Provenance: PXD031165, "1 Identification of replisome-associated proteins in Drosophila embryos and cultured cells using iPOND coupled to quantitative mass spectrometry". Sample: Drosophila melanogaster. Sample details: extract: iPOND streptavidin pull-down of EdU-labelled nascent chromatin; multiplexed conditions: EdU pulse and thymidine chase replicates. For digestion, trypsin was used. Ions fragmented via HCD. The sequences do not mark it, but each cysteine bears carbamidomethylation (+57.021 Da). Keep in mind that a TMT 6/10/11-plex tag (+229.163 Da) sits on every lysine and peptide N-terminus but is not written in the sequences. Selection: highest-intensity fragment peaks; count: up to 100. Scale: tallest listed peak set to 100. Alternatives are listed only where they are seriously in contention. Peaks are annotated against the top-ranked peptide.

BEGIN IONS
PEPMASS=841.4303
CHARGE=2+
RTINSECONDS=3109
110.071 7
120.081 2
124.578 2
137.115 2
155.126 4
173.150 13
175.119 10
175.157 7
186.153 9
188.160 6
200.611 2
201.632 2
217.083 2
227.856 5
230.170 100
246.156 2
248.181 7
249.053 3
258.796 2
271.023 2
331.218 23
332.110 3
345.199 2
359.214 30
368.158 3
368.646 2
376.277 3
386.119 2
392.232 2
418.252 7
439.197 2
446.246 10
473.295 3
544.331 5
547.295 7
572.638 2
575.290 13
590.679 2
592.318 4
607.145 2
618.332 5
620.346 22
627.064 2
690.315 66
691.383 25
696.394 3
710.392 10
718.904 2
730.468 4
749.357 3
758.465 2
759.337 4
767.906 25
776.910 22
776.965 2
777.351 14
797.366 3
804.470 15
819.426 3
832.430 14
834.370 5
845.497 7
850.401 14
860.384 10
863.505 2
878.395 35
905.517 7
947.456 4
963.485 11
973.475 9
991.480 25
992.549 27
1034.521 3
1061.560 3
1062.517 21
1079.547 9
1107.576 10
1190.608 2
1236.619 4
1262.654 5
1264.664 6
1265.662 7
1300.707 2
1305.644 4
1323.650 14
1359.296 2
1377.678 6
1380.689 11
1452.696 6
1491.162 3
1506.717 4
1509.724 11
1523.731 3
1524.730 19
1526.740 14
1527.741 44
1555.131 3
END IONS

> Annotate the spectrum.
y3 620.346
y4 691.383
y5 804.470
y6 905.517
y7 992.549
y8 1107.576
y9 1236.619
y10 1323.650
b1 359.214
b2 446.246
b3 575.290
b4 690.315
b5 777.351
b6 878.395
b7 991.480
b8 1062.517
b9++ 710.392
b10++ 767.906
y10-H2O 1305.644
b5-H2O 759.337
b6-H2O 860.384
b7-H2O 973.475
a1 331.218
a2 418.252
a3 547.295
a5 749.357
a6 850.401
a7 963.485
a8 1034.521
p-H2O++ 832.430
int(SE) 217.083
int(SED) 332.110
int(KD) 473.295
int(AKD) 544.331
whole tag 230.170

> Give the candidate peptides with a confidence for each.
ESEDSTLAKDE (0.99)

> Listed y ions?
y3, y4, y5, y6, y7, y8, y9 and y10.

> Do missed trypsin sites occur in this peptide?
missed=1; after K9.